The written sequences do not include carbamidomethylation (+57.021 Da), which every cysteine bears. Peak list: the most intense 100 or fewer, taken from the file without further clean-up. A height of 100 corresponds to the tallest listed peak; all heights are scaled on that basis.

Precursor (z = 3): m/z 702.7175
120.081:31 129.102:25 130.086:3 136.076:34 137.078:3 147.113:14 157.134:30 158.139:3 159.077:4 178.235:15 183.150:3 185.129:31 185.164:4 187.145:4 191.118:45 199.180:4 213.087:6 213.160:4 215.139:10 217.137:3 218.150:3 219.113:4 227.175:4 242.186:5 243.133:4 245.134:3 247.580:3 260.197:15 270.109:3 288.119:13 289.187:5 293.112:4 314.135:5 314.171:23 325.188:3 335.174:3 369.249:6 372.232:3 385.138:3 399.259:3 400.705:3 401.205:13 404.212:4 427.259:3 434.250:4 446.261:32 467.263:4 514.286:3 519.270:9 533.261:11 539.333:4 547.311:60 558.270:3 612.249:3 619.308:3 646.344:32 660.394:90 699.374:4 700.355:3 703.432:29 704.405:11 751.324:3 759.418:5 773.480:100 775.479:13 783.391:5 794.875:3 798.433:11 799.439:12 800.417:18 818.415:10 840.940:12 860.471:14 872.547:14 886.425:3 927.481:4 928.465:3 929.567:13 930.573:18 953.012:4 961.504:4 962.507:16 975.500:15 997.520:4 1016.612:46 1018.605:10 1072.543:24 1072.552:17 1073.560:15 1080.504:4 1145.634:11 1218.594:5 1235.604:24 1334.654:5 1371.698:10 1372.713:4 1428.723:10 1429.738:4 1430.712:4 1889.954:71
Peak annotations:
147.113	y1
260.197	y2
446.261	y4
547.311	y5
660.394	y6
773.480	y7
872.547	y8
929.567	y9
1016.612	y10
1145.634	y11
185.129	b2
314.171	b3
427.259	b4
798.433	b7
961.504	b8
129.102	y1-H2O
130.086	y1-NH3
242.186	y2-H2O
646.344	y12-NH3²⁺
1072.543	b9-H2O
1428.723	b13-H2O
157.134	a2
399.259	a4
159.077	int TG
185.164	int VL-CO
187.145	int LT-CO
199.180	int LL-CO
213.160	int VL
215.139	int LT
227.175	int LL
243.133	int EI
270.109	int TGE-H2O
288.119	int TGE
293.112	int EY
401.205	int LTGE
136.076	Y immonium
137.078	Y immonium M+1
158.139	a2 M+1
1429.738	b13-H2O M+1
First choice: LAEIKNEYESGVLLTGELK
Posterior probability: 99%
Also possible: none close
Chemical formula: C94H156N22O32
Error: +2.4 ppm
Bond coverage: 14 of 18
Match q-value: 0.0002
Source protein: Tryptophan--tRNA ligase, cytoplasmic (LOC113498613, A0A7E5W1V2)
Taxon: Trichoplusia ni
Observed mass: 2105.131 Da

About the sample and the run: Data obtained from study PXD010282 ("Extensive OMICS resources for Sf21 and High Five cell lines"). Species listed for the study: Spodoptera frugiperda and Trichoplusia ni. Recorded for this sample: strain: High Five; material: cells; extract: tryptic peptides, high pH reversed-phase prefractionated; method: MaxQuant Andromeda peak list, HCD FTMS. The digesting enzyme was trypsin. Note that fragments of known charge are reported as if singly charged.